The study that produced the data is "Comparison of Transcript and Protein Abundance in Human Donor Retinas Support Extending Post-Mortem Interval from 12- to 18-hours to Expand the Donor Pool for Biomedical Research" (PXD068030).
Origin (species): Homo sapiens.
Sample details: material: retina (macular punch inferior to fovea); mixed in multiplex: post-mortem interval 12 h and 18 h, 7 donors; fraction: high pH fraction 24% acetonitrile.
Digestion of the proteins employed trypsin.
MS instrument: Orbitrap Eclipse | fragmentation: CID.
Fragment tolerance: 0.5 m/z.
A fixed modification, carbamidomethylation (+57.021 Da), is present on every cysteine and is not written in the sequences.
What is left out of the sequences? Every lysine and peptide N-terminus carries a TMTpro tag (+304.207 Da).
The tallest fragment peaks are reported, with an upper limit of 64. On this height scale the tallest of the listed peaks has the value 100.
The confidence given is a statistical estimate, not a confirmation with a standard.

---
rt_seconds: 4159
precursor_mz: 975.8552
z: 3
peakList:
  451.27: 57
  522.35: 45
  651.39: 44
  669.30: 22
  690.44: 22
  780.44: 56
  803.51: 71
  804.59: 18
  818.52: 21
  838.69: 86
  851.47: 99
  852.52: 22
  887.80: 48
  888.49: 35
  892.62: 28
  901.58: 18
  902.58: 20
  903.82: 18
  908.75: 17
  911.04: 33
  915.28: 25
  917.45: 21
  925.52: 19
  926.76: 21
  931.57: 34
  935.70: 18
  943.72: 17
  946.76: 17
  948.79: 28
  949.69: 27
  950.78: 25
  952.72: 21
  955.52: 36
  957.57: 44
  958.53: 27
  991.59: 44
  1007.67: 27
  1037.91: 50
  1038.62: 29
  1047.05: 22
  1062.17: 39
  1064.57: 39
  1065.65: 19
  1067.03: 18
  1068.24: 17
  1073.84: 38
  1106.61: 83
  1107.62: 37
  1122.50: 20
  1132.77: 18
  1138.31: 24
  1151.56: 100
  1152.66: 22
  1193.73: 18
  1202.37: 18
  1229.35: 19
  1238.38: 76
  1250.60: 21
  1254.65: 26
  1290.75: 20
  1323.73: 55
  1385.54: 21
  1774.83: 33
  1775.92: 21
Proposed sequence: ISGQIGMDPSSGQLVSGGVAEEAK 0.99
Formula: C112[13C]14H211N29[15N]4O43S
Precursor mass error: +0.9 ppm
Explained intensity: 66%
Protein match: 2-iminobutanoate/2-iminopropanoate deaminase (RIDA, P52758)
Protein positions: 33-56
Organism: Homo sapiens
Specificity: one end was not made by the enzyme
Ions assigned:
m/z 451.27: y1
m/z 522.35: y2
m/z 651.39: y3
m/z 690.44: b4
m/z 780.44: y4
m/z 803.51: b5
m/z 804.59: b5 iso1
m/z 818.52: y14 2+
m/z 838.69: b14 2+
m/z 851.47: y5
m/z 852.52: y5 iso1
m/z 887.80: b15 2+
m/z 901.58: y16-H2O 2+
m/z 931.57: b16 2+
m/z 991.59: b7
m/z 1007.67: y7
m/z 1037.91: b19 2+
m/z 1062.17: y19 2+
m/z 1064.57: y8
m/z 1065.65: y8 iso1
m/z 1073.84: b20 2+
m/z 1106.61: b8
m/z 1107.62: b8 iso1
m/z 1138.31: b21 2+
m/z 1151.56: y9
m/z 1152.66: y9 iso1
m/z 1193.73: b22-H2O 2+
m/z 1229.35: b23-H2O 2+
m/z 1238.38: b23 2+
m/z 1250.60: y10
m/z 1254.65: y23 2+
m/z 1290.75: b10
m/z 1774.83: b15
m/z 1775.92: b15 iso1